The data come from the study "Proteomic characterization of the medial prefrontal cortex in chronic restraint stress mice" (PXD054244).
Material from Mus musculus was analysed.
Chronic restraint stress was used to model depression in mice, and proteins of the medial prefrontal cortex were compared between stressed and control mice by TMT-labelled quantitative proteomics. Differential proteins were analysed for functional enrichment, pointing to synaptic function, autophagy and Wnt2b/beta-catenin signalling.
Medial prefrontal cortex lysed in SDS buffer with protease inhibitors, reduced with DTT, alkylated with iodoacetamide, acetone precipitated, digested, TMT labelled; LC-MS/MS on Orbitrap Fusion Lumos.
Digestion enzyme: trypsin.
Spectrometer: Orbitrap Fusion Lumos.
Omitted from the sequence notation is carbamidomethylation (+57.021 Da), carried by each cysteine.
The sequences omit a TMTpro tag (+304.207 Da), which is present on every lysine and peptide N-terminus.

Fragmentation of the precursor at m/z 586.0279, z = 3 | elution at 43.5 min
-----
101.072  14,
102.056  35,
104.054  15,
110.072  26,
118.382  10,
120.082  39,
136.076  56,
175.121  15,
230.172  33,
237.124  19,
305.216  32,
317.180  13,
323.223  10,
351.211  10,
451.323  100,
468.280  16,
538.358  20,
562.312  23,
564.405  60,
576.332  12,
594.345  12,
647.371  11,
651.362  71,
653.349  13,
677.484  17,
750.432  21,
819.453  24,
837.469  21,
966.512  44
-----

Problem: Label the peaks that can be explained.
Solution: 451.323 is y_1; 651.362 is b_4; 564.405 is y_2; 966.512 is b_7; 102.056 is imm E; 305.216 is tag ion; 819.453 is b_6-H2O; 750.432 is b_5; 837.469 is b_6; 677.484 is y_3; 576.332 is b_3-H2O; 594.345 is b_3

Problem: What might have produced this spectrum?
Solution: STTGVSEILLK (0.90)

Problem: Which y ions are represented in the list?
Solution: y1, y2 and y3.

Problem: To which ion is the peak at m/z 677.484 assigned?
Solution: m/z 677.484: y_3, the last 3 residues (LLK), charge 1+.

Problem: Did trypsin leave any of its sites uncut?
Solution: No.

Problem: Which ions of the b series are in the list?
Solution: b3, b4, b5, b6 and b7.